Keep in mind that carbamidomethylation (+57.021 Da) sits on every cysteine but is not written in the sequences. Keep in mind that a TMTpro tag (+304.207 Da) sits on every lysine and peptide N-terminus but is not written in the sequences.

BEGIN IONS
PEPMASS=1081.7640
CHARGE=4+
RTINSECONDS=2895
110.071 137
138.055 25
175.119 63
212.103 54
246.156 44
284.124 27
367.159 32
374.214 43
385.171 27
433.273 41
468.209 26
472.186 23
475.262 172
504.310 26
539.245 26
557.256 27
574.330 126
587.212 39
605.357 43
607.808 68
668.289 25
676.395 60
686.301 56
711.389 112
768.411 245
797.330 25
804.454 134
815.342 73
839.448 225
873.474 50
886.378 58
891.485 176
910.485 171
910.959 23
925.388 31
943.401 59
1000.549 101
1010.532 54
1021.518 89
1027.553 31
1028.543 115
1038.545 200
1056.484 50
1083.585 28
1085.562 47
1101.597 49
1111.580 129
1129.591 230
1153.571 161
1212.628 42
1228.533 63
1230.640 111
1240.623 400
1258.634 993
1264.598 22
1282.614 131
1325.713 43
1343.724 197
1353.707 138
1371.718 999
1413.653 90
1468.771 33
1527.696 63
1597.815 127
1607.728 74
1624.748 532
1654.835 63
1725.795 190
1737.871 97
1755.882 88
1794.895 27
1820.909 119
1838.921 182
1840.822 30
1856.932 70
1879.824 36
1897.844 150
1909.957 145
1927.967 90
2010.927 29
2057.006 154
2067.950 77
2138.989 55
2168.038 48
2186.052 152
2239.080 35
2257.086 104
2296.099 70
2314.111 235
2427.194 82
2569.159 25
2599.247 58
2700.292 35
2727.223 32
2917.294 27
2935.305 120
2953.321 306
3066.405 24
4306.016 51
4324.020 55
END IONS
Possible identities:
1. QATAQSHTEIPEGTTAEEAGIGDTPNMEDQAAGHVTQAR 0.99
Chemical formula: C171[13C]7H284N52[15N]2O69S
Calculated mass: 4323.0270 Da
Precursor mass error: -0.0 ppm
Intensity explained: 90%
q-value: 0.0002
Protein: Isoform Tau-D of Microtubule-associated protein tau (Mapt, P19332-4)
Protein's organism: Rattus norvegicus
Order not shown by the fragments: none
Marked peaks: imm H = 110.07; y1 = 175.12; int. PN = 212.10; y2 = 246.16; int. PEG = 284.12; y3 = 374.21; int. PEGT = 385.17; b1 = 433.27; int. PNME = 472.19; y4 = 475.26; b2 = 504.31; int. PEGTTA = 557.26; y5 = 574.33; int. PNMED = 587.21; b3 = 605.36; b4 = 676.40; y6 = 711.39; y7 = 768.41; b5 = 804.45; y8 = 839.45; b6-H2O = 873.47; b6 = 891.49; y9 = 910.49; a7 = 1000.55; b7-H2O = 1010.53; y10-NH3 = 1021.52; b7 = 1028.54; y10 = 1038.55; a8 = 1101.60; b8-H2O = 1111.58; b8 = 1129.59; y11 = 1153.57; a9 = 1230.64; b9-H2O = 1240.62; b9 = 1258.63; y12-H2O = 1264.60; y12 = 1282.61; a10 = 1343.72; b10-H2O = 1353.71; b10 = 1371.72; y13 = 1413.65; b11 = 1468.77; y14 = 1527.70; b12 = 1597.82; y15-NH3 = 1607.73; y15 = 1624.75; b13 = 1654.84; y16 = 1725.80; b14-H2O = 1737.87; b14 = 1755.88; b15-H2O = 1838.92; y17 = 1840.82; b15 = 1856.93; y18-H2O = 1879.82; y18 = 1897.84; b16-H2O = 1909.96; b16 = 1927.97; y19 = 2010.93; b17 = 2057.01; y20 = 2067.95; y21 = 2138.99; b18-H2O = 2168.04; b18 = 2186.05; b19-H2O = 2239.08; b19 = 2257.09; b20-H2O = 2296.10; b20 = 2314.11; b21 = 2427.19; y25 = 2569.16; b23 = 2599.25; b24 = 2700.29; y27 = 2727.22; y29-H2O = 2935.31; y29 = 2953.32; y30 = 3066.41; prec = 4324.02

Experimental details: The sample was obtained from Rattus norvegicus. The peptides come from proteins digested with trypsin. Which instrument? Q Exactive HF.